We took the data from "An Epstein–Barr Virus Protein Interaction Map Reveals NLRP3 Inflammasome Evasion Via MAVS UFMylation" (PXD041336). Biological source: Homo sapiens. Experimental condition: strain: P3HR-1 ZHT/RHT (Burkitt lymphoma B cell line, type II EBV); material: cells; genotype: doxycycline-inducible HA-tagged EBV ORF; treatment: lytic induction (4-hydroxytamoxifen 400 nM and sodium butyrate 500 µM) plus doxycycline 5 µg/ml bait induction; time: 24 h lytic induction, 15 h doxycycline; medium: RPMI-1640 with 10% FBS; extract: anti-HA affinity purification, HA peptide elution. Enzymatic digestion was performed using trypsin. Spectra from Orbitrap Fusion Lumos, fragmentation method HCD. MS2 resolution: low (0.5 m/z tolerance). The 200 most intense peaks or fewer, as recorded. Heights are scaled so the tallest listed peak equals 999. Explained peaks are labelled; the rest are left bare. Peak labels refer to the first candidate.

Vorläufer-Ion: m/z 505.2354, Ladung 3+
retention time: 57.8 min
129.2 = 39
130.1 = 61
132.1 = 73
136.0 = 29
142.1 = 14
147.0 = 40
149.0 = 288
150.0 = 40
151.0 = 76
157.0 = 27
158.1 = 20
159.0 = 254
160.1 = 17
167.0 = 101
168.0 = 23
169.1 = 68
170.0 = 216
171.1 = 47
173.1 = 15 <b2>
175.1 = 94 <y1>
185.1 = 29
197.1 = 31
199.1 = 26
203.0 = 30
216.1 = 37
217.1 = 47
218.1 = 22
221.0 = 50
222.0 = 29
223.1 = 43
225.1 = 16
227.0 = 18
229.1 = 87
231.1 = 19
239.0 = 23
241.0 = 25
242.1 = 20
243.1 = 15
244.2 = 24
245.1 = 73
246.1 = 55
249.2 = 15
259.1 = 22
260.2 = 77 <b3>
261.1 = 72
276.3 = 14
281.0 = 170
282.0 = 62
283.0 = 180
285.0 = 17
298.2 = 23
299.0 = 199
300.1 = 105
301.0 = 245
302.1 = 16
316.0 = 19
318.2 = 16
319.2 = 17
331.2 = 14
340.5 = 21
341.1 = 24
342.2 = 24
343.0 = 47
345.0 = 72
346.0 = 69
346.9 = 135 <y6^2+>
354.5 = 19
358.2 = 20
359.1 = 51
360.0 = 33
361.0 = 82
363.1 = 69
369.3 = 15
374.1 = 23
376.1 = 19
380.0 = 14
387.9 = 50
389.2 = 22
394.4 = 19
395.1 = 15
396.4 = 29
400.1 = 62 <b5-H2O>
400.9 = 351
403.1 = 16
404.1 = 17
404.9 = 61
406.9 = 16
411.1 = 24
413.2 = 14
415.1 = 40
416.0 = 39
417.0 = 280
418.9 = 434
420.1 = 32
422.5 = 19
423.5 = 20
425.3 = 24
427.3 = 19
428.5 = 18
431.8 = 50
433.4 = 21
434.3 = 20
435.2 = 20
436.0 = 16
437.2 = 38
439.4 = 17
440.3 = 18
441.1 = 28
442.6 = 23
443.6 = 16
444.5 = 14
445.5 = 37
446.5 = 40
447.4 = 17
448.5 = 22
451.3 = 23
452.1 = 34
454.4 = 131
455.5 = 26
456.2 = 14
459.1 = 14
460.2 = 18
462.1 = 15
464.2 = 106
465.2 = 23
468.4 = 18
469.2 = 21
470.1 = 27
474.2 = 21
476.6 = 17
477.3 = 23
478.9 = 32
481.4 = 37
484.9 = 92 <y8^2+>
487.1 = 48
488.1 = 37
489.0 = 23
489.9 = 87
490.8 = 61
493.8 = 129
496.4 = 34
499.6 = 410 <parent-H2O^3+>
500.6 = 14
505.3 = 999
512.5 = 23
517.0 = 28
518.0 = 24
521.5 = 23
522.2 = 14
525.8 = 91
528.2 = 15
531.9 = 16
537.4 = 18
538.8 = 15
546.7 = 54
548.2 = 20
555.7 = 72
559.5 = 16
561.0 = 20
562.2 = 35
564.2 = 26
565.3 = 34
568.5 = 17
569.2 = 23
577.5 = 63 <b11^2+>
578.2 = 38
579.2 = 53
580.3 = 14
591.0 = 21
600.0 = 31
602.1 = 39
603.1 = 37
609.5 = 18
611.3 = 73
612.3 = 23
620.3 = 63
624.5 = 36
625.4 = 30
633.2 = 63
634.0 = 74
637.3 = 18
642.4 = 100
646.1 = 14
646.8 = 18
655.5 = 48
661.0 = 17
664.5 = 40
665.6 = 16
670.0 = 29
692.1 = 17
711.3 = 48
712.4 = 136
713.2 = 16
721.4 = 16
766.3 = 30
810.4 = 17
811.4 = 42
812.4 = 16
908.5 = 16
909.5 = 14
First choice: ATSGTQEFMAEVSR [very strong, 98%]
Modifications: none; Matched intensity: 9%; Bond coverage: 6 of 13; Protein: Neurite extension and migration factor (NEXMIF, Q5QGS0); Taxon: Homo sapiens; Observed mass: 1512.684 Da